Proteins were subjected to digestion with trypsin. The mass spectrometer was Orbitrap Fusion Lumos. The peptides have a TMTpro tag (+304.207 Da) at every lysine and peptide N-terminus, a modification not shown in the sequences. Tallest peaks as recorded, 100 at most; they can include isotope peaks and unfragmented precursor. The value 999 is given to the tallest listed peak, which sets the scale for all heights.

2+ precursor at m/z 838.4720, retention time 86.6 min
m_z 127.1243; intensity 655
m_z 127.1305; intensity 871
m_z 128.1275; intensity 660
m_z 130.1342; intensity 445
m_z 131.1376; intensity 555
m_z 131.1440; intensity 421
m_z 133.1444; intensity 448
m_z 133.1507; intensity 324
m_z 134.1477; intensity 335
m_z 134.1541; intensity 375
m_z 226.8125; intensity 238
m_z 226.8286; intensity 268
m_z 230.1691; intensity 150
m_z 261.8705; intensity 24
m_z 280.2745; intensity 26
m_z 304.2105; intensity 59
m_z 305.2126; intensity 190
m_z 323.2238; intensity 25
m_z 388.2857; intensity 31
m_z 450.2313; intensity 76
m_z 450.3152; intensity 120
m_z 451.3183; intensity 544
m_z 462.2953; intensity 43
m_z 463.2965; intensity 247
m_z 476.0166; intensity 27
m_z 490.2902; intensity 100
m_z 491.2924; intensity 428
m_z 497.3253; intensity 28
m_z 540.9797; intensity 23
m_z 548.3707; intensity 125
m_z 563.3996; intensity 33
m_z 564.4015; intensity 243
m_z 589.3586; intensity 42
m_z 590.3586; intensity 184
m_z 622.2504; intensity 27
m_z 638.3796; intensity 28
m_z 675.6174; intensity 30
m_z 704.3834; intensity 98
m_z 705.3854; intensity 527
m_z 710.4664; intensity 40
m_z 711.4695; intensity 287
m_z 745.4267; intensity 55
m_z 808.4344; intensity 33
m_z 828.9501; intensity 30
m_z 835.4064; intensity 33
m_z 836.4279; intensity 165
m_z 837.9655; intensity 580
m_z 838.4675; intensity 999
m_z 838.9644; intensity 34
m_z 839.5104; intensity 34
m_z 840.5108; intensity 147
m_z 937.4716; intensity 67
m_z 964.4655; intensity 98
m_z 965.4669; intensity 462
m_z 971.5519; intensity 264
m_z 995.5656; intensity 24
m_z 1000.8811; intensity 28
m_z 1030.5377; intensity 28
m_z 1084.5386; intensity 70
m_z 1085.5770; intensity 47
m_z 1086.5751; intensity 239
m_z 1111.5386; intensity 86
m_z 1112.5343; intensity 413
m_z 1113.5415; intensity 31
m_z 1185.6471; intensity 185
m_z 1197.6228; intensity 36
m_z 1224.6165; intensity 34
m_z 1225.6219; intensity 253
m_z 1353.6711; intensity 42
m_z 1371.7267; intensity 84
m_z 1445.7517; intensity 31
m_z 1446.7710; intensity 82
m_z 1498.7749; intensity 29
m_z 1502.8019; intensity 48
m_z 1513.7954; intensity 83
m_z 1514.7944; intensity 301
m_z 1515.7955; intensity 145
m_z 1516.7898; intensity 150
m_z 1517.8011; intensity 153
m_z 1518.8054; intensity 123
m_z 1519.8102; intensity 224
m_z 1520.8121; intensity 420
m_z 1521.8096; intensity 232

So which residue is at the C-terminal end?
K (lysine).

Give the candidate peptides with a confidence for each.
WVDMEFIK
Probability correct: 99%

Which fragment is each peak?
[(127.1243, "reporter ion"), (127.1305, "reporter ion"), (128.1275, "reporter ion"), (130.1342, "reporter ion"), (131.1376, "reporter ion"), (131.1440, "reporter ion"), (133.1444, "reporter ion"), (133.1507, "reporter ion"), (134.1477, "reporter ion"), (134.1541, "reporter ion"), (305.2126, "whole tag"), (451.3183, "y1"), (463.2965, "a1"), (491.2924, "b1"), (564.4015, "y2"), (590.3586, "b2"), (705.3854, "b3"), (711.4695, "y3"), (808.4344, "a4"), (836.4279, "b4"), (838.4675, "precursor++"), (838.9644, "precursor++ iso1"), (840.5108, "y4"), (937.4716, "a5"), (965.4669, "b5"), (971.5519, "y5"), (1084.5386, "a6"), (1086.5751, "y6"), (1112.5343, "b6"), (1113.5415, "b6 iso1"), (1185.6471, "y7"), (1197.6228, "a7"), (1225.6219, "b7")]

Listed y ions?
y1, y2, y3, y4, y5, y6 and y7.

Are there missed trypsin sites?
No, none.

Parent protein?
Uncharacterized protein (Bd0498, Q6MQH0), residues 541 to 548.